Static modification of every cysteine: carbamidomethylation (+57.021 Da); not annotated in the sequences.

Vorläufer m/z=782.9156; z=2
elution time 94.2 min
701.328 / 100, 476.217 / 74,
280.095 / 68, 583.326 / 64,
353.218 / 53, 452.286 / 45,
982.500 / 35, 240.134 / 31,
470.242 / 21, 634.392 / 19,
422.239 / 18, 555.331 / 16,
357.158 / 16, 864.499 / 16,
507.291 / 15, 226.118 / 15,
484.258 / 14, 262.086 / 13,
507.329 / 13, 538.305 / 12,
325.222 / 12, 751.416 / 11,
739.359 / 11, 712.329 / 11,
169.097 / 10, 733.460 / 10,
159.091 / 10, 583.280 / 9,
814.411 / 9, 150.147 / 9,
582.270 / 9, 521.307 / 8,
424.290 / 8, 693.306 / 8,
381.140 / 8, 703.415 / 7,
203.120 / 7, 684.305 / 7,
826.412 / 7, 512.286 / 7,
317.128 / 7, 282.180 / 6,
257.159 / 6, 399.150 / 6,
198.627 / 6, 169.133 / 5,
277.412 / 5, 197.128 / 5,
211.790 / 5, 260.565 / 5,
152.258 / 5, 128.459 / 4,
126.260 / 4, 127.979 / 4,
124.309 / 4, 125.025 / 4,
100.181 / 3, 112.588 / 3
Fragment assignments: 280.095 y2, 476.217 y4, 701.328 y6, 814.411 y7, 982.500 y9, 470.242 b5, 583.326 b6, 751.416 b8, 864.499 b9, 262.086 y2-H2O, 684.305 y6-NH3, 203.120 a2, 555.331 a6, 169.097 PA internal, 169.133 PV-CO internal, 197.128 PV internal, 226.118 PQ internal, 240.134 PAA internal, 282.180 ALP internal, 353.218 PAAL internal, 357.158 PVC internal, 422.239 PQPV internal, 507.291 PAIPQ internal, 521.307 PAALPA internal, 582.270 PQPVC internal
Peptide candidates:
* VMPAALPAIPQPVCT - 0.90
Explained intensity: 68%; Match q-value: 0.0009; Precursor neutral mass: 1563.817 Da; Cleavage: one end was not made by the enzyme

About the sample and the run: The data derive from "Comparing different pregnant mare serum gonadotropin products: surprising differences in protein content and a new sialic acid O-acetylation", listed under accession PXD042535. The specimen is from Equus caballus. 50 µg of each product digested by modified FASP (3K MWCO filter, DTT reduction, iodoacetamide alkylation) with trypsin or GluC for 16 h, C18 ZipTip desalting; LC-MS/MS on Q Exactive. The sample: material: pregnant mare serum gonadotropin product; product: company C. The sample was digested using trypsin. Note that the instrument was Q Exactive.